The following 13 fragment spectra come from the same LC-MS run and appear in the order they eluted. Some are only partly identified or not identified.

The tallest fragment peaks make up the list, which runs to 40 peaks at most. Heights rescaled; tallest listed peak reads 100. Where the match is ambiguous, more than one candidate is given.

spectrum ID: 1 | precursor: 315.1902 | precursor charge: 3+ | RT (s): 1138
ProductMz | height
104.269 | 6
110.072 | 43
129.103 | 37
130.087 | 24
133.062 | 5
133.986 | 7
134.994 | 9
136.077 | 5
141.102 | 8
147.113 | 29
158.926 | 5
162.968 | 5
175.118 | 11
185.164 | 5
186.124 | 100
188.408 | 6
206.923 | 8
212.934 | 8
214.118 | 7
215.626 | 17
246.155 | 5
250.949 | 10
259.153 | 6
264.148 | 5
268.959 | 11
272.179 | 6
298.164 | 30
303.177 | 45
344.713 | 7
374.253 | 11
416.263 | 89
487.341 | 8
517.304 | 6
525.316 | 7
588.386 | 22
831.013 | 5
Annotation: no assignments
Possible identities: unassigned
Neutral mass: 942.549 Da

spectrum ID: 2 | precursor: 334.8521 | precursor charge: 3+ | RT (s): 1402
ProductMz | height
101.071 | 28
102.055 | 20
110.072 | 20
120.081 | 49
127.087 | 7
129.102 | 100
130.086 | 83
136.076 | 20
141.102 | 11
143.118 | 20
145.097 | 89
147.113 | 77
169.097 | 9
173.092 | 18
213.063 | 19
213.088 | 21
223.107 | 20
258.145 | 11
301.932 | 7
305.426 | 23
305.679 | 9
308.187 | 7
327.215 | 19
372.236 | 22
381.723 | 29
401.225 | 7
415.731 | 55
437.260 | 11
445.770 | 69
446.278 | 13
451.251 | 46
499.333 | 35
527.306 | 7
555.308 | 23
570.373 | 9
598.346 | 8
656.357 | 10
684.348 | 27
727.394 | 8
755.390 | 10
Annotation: imm E (102.055); y1-H2O (129.102); y1-NH3 (130.086); a2 (145.097); y1 (147.113); b2 (173.092); y2-H2O (258.145); int GLR (327.215); y7++ (415.731); y8++ (451.251); b7 (727.394)
Possible identities:
- TAGLRPMEK (prob. 85%)
Mods: none
Calculated mass: 1001.5328 Da
Precursor mass error: +1.7 ppm
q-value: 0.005
Protein's organism: Mus musculus
Neutral mass: 1001.534 Da

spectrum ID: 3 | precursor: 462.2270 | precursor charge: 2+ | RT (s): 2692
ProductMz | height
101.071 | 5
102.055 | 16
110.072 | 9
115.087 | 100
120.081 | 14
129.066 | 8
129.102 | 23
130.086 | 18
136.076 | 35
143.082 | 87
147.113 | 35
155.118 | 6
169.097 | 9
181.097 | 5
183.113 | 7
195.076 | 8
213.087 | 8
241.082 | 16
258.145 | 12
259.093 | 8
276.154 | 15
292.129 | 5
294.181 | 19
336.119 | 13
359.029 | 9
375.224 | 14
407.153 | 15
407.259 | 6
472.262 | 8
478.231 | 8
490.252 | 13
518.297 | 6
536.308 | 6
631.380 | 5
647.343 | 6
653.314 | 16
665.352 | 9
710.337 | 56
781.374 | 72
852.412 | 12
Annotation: a1 (102.055); imm F (120.081); y1-H2O (129.102); y1-NH3 (130.086); y1 (147.113); b2-H2O (241.082); b2 (259.093); y2 (294.181); y4-H2O (518.297); y4 (536.308); y5-H2O (647.343); y5 (665.352)
Possible identities:
- EEEELFK (prob. 90%)
Mods: none
Calculated mass: 922.4284 Da
Precursor mass error: +12.0 ppm
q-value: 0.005
Protein's organism: Mus musculus
Neutral mass: 922.439 Da

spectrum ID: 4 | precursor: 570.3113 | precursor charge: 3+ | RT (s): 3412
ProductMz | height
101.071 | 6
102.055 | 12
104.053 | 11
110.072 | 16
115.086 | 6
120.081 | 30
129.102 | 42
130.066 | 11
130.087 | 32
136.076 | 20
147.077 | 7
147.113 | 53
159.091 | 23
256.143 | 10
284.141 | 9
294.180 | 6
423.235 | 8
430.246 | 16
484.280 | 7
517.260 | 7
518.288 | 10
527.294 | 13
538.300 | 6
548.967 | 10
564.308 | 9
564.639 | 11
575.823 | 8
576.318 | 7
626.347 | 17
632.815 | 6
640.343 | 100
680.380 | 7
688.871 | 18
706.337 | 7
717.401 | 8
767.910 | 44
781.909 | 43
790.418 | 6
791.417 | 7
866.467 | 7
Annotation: a1 (102.055); y1-H2O (129.102); y1-NH3 (130.087); y1 (147.113); imm W (159.091); int PW-CO (256.143); int PW (284.141); y3 (430.246); y13+++ (484.280); b10-H2O++ (518.288); b10++ (527.294); precursor-H2O+++ (564.308); precursor-NH3+++ (564.639); b11++ (575.823); b12++ (640.343); b13++ (688.871); y13-NH3++ (717.401); b14++ (781.909)
Possible identities:
- EEAARIRLGGPEPWK (prob. 80%)
Neutral mass: 1707.912 Da

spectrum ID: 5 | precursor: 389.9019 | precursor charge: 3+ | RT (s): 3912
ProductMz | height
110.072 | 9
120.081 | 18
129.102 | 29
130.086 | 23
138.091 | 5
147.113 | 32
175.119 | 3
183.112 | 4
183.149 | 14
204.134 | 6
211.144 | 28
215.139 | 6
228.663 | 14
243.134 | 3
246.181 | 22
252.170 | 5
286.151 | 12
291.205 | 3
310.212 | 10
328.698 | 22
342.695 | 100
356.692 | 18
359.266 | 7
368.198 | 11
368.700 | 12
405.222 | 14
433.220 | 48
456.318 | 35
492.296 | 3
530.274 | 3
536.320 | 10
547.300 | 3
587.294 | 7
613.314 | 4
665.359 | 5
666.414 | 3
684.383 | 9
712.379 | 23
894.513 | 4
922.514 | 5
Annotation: no assignments
Possible identities: unidentified
Neutral mass: 1166.684 Da

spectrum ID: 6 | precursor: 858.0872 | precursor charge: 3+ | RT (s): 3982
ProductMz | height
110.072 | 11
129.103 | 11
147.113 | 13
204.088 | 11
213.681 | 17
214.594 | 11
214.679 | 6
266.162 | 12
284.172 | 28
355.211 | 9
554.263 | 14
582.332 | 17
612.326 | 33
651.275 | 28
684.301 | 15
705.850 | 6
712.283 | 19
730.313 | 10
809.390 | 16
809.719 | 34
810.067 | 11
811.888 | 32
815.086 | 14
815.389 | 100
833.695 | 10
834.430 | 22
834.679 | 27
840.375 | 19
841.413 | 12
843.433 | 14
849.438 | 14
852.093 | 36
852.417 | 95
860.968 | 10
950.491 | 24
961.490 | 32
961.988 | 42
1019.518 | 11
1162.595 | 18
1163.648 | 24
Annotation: no assignments
Possible identities: unidentified
Neutral mass: 2571.240 Da

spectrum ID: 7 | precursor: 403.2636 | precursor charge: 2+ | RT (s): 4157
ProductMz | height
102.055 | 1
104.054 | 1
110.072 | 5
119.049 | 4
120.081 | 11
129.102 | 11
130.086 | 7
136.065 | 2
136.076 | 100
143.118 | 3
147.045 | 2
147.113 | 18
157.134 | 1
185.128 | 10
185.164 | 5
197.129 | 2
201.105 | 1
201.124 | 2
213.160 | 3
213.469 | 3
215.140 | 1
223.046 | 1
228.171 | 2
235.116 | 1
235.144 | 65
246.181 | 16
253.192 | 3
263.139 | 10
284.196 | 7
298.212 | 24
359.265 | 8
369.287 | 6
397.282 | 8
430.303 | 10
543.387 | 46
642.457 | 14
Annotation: y1-H2O (129.102); y1-NH3 (130.086); imm Y (136.076); y1 (147.113); int LA-CO (157.134); int LA (185.128); int VL-CO (185.164); int VL (213.160); y2-H2O (228.171); a2 (235.144); y2 (246.181); b2 (263.139); int VLA (284.196); int LAL (298.212); y3 (359.265); int VLAL (397.282); y4 (430.303); y5 (543.387); y6 (642.457)
Possible identities:
- YVLALVK (prob. 95%)
Mods: none
Calculated mass: 804.5109 Da
Precursor mass error: +2.1 ppm
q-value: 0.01
Protein's organism: Mus musculus
Neutral mass: 804.513 Da

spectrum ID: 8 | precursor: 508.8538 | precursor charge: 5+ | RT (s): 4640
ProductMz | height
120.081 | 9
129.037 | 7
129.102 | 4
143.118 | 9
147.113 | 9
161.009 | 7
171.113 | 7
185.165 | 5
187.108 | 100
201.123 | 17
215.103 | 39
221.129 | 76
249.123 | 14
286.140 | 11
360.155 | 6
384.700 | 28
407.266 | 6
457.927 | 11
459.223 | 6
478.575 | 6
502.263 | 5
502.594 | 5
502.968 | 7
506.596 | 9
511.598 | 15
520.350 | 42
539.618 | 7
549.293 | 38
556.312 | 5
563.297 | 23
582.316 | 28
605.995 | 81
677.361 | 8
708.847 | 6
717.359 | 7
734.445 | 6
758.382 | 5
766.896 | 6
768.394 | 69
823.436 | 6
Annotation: no assignments
Possible identities: none found
Neutral mass: 2539.233 Da

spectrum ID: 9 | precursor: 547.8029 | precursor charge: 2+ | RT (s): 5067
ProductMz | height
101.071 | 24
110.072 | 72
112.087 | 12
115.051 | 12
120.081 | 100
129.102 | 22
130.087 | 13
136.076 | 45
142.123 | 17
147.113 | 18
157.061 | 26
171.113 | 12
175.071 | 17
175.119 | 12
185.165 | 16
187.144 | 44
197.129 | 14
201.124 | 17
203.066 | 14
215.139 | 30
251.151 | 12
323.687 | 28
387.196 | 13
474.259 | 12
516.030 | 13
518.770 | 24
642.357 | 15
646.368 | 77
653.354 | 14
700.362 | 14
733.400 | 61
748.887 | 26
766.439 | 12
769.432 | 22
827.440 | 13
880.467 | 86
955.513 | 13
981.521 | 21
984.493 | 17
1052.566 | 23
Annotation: imm Q (101.071); imm R-NH3 (112.087); imm F (120.081); y1 (175.119); a2 (187.144); b2-H2O (197.129); b2 (215.139); y5++ (323.687); y5 (646.368); y6 (733.400); y7 (880.467); y8 (981.521)
Possible identities:
- LTFSPFQVR (prob. 90%)
Mods: none
Calculated mass: 1093.5920 Da
Precursor mass error: -0.7 ppm
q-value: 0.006
Protein's organism: Mus musculus
Neutral mass: 1093.591 Da

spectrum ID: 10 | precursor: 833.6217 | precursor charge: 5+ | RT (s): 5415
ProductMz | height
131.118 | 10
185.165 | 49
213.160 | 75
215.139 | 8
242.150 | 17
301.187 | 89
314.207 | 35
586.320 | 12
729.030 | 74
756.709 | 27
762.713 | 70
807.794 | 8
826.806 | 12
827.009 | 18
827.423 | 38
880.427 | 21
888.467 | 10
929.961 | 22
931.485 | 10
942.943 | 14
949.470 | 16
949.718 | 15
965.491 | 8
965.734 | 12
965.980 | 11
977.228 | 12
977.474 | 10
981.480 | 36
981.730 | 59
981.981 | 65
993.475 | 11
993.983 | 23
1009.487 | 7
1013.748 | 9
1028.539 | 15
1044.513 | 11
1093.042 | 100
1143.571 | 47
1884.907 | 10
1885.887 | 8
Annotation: no assignments
Possible identities: unknown
Neutral mass: 4163.072 Da

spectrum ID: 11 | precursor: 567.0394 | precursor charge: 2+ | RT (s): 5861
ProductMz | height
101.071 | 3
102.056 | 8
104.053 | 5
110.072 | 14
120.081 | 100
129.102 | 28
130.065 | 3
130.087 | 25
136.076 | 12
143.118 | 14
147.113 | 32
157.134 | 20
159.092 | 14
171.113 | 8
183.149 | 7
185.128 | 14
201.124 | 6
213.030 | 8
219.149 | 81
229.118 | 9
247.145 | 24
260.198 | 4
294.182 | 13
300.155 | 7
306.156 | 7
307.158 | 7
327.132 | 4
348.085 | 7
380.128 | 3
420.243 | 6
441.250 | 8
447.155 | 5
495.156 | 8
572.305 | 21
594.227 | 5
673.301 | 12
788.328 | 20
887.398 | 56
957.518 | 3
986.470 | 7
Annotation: no assignments
Possible identities: no peptide assigned
Neutral mass: 1132.064 Da

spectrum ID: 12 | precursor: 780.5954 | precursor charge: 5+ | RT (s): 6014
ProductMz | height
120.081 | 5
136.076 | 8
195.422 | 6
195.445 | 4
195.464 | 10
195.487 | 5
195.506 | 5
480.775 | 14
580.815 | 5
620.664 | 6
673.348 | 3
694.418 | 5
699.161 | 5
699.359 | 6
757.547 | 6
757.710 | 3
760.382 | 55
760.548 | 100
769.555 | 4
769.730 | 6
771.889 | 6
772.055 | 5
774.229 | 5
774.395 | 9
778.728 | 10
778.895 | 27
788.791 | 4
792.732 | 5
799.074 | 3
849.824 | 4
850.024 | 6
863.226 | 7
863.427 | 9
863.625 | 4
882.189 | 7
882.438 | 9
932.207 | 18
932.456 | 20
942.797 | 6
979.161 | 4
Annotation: imm F (120.081); imm Y (136.076); y6 (694.418); b22+++ (769.730)
Possible identities:
- LGITHVLNAAEGRSFMHVNTSASFYEDSGITYLGIK (prob. 55%)
Neutral mass: 3897.941 Da

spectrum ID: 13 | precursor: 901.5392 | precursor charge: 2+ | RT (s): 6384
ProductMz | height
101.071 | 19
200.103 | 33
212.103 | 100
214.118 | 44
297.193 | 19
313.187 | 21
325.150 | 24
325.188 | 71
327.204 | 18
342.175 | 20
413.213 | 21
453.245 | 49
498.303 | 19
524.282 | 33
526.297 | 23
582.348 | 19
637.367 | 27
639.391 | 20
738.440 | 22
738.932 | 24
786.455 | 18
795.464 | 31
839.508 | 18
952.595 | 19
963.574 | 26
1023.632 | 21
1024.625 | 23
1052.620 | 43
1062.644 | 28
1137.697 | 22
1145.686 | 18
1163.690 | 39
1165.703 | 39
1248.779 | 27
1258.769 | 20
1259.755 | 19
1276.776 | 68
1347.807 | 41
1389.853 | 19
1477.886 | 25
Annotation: no assignments
Possible identities: none found
Neutral mass: 1801.064 Da

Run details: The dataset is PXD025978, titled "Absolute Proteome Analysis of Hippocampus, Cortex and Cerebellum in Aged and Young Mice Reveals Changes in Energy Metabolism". This sample is of Mus musculus origin. Peptides were generated by digestion with trypsin. Setup: Q Exactive HF, HCD.